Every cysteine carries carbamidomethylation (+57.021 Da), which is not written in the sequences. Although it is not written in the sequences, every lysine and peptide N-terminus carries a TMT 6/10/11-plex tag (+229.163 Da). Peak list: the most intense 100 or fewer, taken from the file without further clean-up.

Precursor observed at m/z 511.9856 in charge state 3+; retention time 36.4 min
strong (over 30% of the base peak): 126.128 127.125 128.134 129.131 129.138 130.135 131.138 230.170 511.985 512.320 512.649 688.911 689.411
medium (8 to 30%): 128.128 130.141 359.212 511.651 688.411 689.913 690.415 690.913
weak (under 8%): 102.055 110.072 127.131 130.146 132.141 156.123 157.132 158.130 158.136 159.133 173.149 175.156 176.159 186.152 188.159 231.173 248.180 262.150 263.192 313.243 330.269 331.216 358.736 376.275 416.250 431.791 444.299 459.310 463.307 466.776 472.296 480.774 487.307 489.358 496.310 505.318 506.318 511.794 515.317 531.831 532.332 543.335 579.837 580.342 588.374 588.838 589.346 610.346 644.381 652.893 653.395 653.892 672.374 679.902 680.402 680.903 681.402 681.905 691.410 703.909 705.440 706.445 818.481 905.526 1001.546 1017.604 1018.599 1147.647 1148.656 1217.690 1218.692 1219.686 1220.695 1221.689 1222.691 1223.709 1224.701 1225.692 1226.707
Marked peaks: imm(E) (102.055) | reporter (126.128) | reporter (127.125) | reporter (127.131) | reporter (128.128) | reporter (128.134) | reporter (129.131) | reporter (129.138) | reporter (130.135) | reporter (130.141) | reporter (130.146) | reporter (131.138) | reporter 13C (132.141) | tag ion (230.170) | tag ion 13C (231.173) | a1 (331.216) | b1 (359.212) | y1 (376.275) | y3²⁺ (431.791) | a2 (444.299) | b2 (472.296) | y2-H2O (487.307) | y4²⁺ (496.310) | y2 (505.318) | y2 13C (506.318) | precursor³⁺ (511.985) | precursor³⁺ 13C (512.320) | b5²⁺ (515.317) | y5²⁺ (531.831) | y5²⁺ 13C (532.332) | b3 (543.335) | b6²⁺ (579.837) | y6²⁺ (588.374) | a4 (644.381) | b4 (672.374)
Candidate: ELAEKEK [50%]; alternatively EIAEKEK [50%]

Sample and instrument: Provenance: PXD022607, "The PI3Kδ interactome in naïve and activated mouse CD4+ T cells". Species sampled: Mus musculus. Conditions of this sample: material: CD4+ T cell blasts; extract: streptavidin affinity purification; mixed: p110δ-AviTag vs control pull-down, unstimulated vs TCR-stimulated. Digestion enzyme: trypsin. For these measurements the instrument was Q Exactive Plus and fragmentation was done by HCD.